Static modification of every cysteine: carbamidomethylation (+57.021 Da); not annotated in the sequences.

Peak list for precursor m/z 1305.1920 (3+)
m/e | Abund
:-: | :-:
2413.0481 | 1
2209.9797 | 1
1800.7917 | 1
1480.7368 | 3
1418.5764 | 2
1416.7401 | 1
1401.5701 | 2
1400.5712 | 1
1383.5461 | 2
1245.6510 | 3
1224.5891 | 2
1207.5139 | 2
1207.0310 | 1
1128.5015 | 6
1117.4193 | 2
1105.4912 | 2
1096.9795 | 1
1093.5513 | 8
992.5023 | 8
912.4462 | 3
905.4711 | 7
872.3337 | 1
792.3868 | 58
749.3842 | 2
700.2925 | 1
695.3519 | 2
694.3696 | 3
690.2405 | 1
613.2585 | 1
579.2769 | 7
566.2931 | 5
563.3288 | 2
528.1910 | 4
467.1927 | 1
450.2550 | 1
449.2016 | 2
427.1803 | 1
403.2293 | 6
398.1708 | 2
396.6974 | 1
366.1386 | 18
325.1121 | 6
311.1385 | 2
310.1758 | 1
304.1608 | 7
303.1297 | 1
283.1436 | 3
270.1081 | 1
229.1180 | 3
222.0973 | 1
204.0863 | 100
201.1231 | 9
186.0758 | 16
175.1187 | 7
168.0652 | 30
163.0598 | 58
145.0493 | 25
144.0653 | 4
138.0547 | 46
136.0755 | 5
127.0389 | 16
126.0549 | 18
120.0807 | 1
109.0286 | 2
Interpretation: unidentified
Neutral mass: 3912.554 Da

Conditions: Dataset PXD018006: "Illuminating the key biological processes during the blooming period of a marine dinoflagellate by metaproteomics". The sample under study is from Prorocentrum donghaiense. The protease here was trypsin. Instrument = Q Exactive HF; fragmentation = HCD.